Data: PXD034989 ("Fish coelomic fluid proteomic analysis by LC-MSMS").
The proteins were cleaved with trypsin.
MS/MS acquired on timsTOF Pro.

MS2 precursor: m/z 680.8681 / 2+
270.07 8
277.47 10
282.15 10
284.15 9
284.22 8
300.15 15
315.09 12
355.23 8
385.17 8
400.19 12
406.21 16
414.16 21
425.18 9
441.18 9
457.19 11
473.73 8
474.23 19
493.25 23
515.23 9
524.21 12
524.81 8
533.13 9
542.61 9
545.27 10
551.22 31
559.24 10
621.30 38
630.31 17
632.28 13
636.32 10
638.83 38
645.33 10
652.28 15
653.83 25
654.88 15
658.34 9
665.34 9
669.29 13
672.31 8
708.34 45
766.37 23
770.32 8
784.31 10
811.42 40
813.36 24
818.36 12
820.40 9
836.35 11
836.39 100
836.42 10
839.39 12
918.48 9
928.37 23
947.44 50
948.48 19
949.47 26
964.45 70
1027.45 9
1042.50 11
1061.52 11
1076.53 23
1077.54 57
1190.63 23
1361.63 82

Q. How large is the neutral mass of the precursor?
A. The neutral mass is 1359.722 Da, from (m/z − 1.00728) × 2.

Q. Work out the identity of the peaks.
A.
* 406.21 = y3 +QMK
* 493.25 = y4 +S
* 621.30 = y5 +Q
* 708.34 = y6 +S
* 836.39 = y7 +Q
* 964.45 = y8 +Q
* 1077.54 = y9 +L
* 1190.63 = y10 +L
* 947.44 = y8-NH3
* 473.73 = y8-H2O 2+
* 474.23 = y8-NH3 2+
* 355.23 = int(LLQ)

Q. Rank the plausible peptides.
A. VALLQQSQSQMK
Confidence: 99%
Runners-up: -

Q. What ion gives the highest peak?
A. Peak m/z 836.39 -> y7: the last 7 residues (QSQSQMK), charge 1+.

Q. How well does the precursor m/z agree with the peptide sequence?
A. We calculate m/z 680.8663, so the error is +2.7 ppm.